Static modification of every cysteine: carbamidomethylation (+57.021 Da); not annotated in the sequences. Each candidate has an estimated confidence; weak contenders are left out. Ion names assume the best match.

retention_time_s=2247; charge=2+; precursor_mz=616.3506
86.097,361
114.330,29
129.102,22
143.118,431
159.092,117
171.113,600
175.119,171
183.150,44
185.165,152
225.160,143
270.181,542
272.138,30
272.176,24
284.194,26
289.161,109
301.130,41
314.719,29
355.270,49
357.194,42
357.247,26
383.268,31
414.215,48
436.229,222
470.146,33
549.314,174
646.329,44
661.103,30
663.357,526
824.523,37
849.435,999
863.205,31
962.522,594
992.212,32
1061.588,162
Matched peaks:
- 175.12: y1 +R
- 289.16: y2 +N
- 436.23: y3 +F
- 549.31: y4 +I
- 663.36: y5 +N
- 849.44: y6 +W
- 962.52: y7 +L
- 1061.59: y8 +V
- 171.11: b2 +GI
- 270.18: b3 +V
- 383.27: b4 +L
- 272.14: y2-NH3
- 646.33: y5-NH3
- 143.12: a2
- 355.27: a4
- 301.13: internal WN
- 414.22: internal LWN
- 86.10: imm L/I
- 159.09: imm W
Peptide matches:
* GIVLWNIFNR (near certain)
Formula: C59H90N16O13
Theoretical neutral mass: 1230.6873 Da
Matched intensity: 88%
Bond coverage: 8 of 9
Source protein: Apoptosis-inducing factor 1, mitochondrial (AIFM1, O95831)
Organism: Homo sapiens
Precursor neutral mass: 1230.687 Da

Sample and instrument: The sample was sourced from Homo sapiens. Fragmented using HCD.